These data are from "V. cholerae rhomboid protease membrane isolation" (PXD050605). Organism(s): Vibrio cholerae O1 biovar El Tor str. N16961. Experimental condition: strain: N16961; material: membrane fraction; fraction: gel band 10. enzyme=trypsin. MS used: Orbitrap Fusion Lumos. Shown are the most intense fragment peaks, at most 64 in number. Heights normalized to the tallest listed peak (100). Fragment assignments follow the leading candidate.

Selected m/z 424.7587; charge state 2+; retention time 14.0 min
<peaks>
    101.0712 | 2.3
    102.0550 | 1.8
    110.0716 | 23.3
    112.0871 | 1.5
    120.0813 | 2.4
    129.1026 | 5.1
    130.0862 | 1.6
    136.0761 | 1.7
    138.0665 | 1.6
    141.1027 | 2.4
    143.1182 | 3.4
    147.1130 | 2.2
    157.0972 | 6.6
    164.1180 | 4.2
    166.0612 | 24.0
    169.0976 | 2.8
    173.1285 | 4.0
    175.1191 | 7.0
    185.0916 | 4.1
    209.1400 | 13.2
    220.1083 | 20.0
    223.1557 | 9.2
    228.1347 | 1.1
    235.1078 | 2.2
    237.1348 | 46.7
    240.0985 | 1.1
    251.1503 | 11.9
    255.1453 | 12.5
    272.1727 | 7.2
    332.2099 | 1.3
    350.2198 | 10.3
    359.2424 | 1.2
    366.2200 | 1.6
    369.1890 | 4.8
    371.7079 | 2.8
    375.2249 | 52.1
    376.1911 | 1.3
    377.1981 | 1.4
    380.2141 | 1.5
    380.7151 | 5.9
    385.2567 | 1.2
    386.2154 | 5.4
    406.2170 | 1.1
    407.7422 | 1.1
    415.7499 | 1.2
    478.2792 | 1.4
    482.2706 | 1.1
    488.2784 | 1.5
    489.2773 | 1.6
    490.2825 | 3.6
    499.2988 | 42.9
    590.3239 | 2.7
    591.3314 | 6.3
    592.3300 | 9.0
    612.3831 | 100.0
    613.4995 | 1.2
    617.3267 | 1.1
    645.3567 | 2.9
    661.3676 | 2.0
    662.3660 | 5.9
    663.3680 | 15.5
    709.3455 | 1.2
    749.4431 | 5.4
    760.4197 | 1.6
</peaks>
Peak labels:
- y1 +R, 175.1191
- y2 +P, 272.1727
- y3 +N, 386.2154
- y4 +L, 499.2988
- y5 +L, 612.3831
- y6 +H, 749.4431
- y6++, 375.2249
- b2 +VH, 237.1348
- b3 +L, 350.2198
- y2-NH3, 255.1453
- y3-NH3, 369.1890
- y4-NH3, 482.2706
- b3-H2O, 332.2099
- a2, 209.1400
- prec-H2O++, 415.7499
- internal HL-CO, 223.1557
- internal LN, 228.1347
- internal HL, 251.1503
- internal HLLN, 478.2792
- Imm-H, 110.0716
- Imm-R-NH3, 112.0871
Proposed sequence: VHLLNPR
Est. probability: 0.80
Lower-ranked matches: VHLINPR (0.15)
The sequence fits with Ile and with Leu.
Neutral mass: 847.503 Da